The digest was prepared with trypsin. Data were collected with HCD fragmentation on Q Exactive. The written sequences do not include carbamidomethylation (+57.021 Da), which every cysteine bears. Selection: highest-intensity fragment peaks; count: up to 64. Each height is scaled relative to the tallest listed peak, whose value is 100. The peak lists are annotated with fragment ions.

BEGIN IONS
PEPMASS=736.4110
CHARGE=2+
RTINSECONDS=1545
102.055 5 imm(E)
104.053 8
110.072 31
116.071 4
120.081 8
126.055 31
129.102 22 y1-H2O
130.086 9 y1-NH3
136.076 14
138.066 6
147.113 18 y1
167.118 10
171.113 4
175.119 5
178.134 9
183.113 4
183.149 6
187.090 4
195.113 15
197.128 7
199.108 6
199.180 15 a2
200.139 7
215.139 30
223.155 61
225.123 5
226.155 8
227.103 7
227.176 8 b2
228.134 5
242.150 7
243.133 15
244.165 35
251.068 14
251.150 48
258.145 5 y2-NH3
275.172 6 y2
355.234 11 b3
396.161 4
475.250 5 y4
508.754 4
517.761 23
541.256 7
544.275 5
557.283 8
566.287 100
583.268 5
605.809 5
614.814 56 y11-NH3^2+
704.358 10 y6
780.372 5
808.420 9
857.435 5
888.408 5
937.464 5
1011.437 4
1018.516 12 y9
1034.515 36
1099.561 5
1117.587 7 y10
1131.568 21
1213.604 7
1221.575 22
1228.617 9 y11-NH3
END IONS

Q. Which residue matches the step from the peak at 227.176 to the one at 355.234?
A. Delta = 128.058; match: glutamine (Q) (residue mass 128.059).

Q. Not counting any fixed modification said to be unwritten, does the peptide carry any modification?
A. No, there is none to report.

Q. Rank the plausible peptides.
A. LLQVSNITQAEQK
Conf.: 99%
Other candidates: none in contention

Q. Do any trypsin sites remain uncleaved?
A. It has none.

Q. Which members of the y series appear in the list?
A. y1, y2, y4, y6, y9 and y10.

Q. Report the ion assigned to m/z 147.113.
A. That peak, m/z 147.113, is y1: the last residue (K), charge 1+.